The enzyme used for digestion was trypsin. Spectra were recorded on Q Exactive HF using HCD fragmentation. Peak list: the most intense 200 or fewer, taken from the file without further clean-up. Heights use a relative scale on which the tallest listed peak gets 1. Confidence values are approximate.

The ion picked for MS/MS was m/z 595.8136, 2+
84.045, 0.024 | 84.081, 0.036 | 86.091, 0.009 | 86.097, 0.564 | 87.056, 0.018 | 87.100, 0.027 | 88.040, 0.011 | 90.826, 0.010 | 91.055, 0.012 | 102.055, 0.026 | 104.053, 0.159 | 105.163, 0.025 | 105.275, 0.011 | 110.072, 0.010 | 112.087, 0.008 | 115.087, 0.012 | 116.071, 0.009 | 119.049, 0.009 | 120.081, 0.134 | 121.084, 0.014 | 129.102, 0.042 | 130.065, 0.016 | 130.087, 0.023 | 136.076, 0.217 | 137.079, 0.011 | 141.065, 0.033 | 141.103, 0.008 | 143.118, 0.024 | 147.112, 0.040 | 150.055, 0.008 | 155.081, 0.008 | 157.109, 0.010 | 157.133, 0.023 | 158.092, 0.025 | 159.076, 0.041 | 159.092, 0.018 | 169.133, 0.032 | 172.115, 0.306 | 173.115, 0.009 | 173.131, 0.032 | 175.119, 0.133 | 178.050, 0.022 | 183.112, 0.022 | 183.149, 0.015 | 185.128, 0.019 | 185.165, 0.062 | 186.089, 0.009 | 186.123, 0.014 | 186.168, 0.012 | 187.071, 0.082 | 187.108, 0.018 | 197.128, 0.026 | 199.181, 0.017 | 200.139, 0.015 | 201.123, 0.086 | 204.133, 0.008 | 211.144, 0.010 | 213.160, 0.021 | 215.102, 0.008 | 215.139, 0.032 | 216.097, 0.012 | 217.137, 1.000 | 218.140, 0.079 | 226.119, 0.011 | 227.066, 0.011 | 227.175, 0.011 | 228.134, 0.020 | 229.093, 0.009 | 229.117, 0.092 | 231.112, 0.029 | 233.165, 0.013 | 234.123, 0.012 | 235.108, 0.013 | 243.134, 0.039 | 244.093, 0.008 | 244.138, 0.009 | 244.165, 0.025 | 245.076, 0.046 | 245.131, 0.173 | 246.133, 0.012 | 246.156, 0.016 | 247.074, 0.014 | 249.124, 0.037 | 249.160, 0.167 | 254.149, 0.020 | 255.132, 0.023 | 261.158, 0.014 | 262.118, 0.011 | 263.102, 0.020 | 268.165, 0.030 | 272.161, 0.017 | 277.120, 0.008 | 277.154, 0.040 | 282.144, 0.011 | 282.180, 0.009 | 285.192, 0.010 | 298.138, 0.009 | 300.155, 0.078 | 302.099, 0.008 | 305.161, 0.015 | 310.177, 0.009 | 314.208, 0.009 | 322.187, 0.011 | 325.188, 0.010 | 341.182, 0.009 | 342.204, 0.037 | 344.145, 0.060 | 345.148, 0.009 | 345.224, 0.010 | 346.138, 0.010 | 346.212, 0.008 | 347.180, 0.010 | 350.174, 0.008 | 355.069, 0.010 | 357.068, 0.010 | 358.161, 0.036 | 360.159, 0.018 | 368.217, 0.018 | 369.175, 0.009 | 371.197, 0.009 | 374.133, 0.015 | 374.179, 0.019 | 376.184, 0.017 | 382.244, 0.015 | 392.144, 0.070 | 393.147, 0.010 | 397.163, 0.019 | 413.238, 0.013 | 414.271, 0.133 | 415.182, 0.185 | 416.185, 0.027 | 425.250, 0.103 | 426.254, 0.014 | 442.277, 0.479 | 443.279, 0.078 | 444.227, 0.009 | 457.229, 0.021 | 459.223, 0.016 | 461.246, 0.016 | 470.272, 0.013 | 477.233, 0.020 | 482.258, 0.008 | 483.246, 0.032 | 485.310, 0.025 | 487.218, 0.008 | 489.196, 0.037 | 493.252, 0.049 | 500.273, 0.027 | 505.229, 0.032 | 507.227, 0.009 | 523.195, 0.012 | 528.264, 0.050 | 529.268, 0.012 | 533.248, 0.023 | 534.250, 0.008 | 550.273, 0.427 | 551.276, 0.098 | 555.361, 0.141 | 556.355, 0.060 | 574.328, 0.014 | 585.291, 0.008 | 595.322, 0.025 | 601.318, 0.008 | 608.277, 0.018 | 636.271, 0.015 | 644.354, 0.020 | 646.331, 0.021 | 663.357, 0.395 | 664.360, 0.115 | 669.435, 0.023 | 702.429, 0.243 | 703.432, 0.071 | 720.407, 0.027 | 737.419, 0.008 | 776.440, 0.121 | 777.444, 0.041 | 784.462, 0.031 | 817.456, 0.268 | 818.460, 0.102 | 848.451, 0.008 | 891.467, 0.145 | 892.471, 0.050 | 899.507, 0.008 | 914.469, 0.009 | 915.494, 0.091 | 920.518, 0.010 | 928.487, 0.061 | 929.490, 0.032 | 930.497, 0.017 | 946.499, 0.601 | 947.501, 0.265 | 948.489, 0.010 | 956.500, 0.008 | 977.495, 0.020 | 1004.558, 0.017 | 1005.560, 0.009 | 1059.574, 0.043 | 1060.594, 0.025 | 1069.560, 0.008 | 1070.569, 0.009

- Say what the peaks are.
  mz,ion
175.119,y1 +R
246.156,y2 +A
345.224,y3 +V
442.277,y4 +P
555.361,y5 +I
702.429,y6 +F
817.456,y7 +D
946.499,y8 +E
1059.574,y9 +I
245.131,b2 +MI
489.196,b4 +ED
636.271,b5 +F
157.109,y1-H2O
158.092,y1-NH3
425.250,y4-NH3
928.487,y8-H2O
217.137,a2
608.277,a5
169.133,int(PV-CO)
183.149,int(IP-CO)
197.128,int(PV)
211.144,int(IP)
215.139,int(IE-CO)
227.066,int(ED-H2O)
233.165,int(FI-CO)
235.108,int(DF-CO)
243.134,int(IE)
245.076,int(ED)
261.158,int(FI)
263.102,int(DF)
268.165,int(PVA)
358.161,int(IED)
374.133,int(EDF-H2O)
376.184,int(DFI)
392.144,int(EDF)
505.229,int(IEDF)
84.045,immonium E-H2O
86.097,immonium L/I
88.040,immonium D
102.055,immonium E
104.053,immonium M
112.087,immonium R-NH3
120.081,immonium F
87.100,immonium L/I+i
121.084,immonium F+i
218.140,a2+i
244.138,int(IE)+i
246.133,b2+i
393.147,int(EDF)+i
426.254,y4-NH3+i
443.279,y4+i
703.432,y6+i
818.460,y7+i
929.490,y8-H2O+i
930.497,y8-H2O+2i
947.501,y8+i

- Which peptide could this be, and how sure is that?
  {"MIEDFIPVAR": 0.99}

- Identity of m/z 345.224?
  m/z 345.224 is labelled y3, which refers to the last 3 residues (VAR), charge 1+.